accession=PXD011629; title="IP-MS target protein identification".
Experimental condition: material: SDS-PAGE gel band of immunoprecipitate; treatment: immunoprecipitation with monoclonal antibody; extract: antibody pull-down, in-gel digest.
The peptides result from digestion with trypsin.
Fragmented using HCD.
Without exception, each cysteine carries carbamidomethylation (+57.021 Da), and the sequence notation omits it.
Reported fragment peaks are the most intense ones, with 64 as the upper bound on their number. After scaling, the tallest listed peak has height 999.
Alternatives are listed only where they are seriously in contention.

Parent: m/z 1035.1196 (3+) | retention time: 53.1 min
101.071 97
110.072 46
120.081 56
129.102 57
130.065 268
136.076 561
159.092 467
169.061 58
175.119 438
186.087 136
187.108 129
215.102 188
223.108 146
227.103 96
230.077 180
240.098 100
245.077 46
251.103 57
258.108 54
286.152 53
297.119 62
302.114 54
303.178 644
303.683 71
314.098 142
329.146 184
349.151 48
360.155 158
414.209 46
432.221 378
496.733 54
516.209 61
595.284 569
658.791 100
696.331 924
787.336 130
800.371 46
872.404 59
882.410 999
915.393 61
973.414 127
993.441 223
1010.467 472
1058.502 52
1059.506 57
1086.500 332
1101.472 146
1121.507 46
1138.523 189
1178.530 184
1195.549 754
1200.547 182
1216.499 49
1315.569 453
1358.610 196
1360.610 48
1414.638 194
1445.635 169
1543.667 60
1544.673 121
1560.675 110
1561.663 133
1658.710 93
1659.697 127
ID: VDWDDRWINDVEDSYGQQWTYEQR, 0.99
Modifications: none; Precursor error: -0.3 ppm; Share of listed intensity explained: 85%; Bonds covered: 20 of 23; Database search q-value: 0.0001; From protein: Sodium/potassium-transporting ATPase subunit alpha-1 (ATP1A1, P05023); Position in protein: 888-911; Precursor neutral mass: 3102.337 Da
Peak labels:
mz,ion
101.071,immonium Q
136.076,immonium Y
159.092,immonium W
175.119,y1
186.087,int GQ
187.108,a2
215.102,b2
223.108,int SY-CO
230.077,int ND
240.098,int EQ-H2O
245.077,int ED
251.103,int SY
258.108,int EQ
286.152,y2-NH3
302.114,int DW
303.178,y2
329.146,int NDV
349.151,int YGQ
414.209,y3-H2O
432.221,y3
496.733,y7-H2O 2+
516.209,b4
595.284,y4
696.331,y5
787.336,b6
882.410,y6
973.414,b7
993.441,y7-NH3
1010.467,y7
1058.502,a8
1059.506,a8 isotope
1086.500,b8
1121.507,y8-NH3
1138.523,y8
1178.530,y9-NH3
1195.549,y9
1200.547,b9
1315.569,b10
1358.610,y10
1414.638,b11
1445.635,y11
1543.667,b12
1560.675,y12
1658.710,b13